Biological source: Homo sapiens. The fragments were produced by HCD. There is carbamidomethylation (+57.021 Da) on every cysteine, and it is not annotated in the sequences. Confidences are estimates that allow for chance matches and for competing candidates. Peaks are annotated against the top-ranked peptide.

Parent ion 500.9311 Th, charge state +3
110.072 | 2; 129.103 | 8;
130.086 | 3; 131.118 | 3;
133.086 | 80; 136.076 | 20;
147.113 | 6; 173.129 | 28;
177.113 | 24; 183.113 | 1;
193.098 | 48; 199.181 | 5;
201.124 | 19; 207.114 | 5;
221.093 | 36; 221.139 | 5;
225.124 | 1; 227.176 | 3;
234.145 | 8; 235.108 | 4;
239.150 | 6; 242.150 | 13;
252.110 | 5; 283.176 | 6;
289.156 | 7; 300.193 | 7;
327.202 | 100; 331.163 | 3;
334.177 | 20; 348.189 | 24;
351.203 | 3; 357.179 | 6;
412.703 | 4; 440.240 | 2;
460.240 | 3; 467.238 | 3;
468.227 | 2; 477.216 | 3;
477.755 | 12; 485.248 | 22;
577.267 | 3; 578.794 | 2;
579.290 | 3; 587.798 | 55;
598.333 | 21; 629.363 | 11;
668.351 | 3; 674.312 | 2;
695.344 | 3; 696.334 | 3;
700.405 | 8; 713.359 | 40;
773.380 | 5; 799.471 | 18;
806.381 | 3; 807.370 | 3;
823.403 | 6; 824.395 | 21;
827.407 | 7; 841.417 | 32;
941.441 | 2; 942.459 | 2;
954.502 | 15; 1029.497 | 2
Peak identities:
m/z 147.11: y1 +K
m/z 234.15: y2 +S
m/z 348.19: y3 +N
m/z 485.25: y4 +H
m/z 598.33: y5 +L
m/z 713.36: y6 +D
m/z 357.18: y6²⁺
m/z 841.42: y7 +Q
m/z 954.50: y8 +I
m/z 477.76: y8²⁺
m/z 587.80: y10²⁺ +GY
m/z 129.10: y1-H2O
m/z 130.09: y1-NH3
m/z 331.16: y3-NH3
m/z 467.24: y4-H2O
m/z 695.34: y6-H2O
m/z 696.33: y6-NH3
m/z 823.40: y7-H2O
m/z 824.40: y7-NH3
m/z 412.70: y7-NH3²⁺
m/z 578.79: y10-H2O²⁺
m/z 579.29: y10-NH3²⁺
m/z 334.18: internal GYI
m/z 110.07: Imm-H
m/z 136.08: Imm-Y
Sequence: [Acetyl]-RKGYIQDLHNSK, 90%
Mass error: -8.7 ppm
Intensity explained: 41%
Bond coverage: 9 of 11
Protein's organism: Homo sapiens
Precursor neutral mass: 1499.771 Da
Residues the ladder does not order: R1-K2, G3-Y4